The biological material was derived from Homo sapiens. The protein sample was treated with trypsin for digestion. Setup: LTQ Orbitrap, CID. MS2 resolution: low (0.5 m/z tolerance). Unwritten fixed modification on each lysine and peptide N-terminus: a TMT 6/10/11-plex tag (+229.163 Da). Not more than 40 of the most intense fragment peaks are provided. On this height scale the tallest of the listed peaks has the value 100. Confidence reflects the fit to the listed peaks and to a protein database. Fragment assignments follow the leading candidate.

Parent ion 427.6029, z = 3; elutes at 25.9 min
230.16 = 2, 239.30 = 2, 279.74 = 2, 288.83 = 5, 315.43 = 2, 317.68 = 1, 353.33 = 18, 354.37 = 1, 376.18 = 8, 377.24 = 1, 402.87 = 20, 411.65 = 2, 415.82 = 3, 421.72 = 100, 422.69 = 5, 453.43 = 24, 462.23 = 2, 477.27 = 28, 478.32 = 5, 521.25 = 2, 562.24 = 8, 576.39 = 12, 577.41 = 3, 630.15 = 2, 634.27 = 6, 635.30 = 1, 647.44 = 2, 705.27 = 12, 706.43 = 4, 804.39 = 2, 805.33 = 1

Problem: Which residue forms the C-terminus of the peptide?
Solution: Lysine, i.e. K.

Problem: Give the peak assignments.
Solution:
ion	m/z
parent-H2O³⁺	421.72
y2	477.27
b6²⁺	453.43
b5²⁺	402.87
b4²⁺	353.33
b4	705.27
y3	576.39
y1	376.18
b3	634.27
y3²⁺	288.83
y2 13C	478.32
b4 13C	706.43
y3 13C	577.41
b5	804.39
y2²⁺	239.30
b2	521.25
y4	647.44
b3 13C	635.30
b5 13C	805.33
y1 13C	377.24

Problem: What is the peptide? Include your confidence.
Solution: YQIAVTK - probable, 95%

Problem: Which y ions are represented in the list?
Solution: y1, y2, y3 and y4.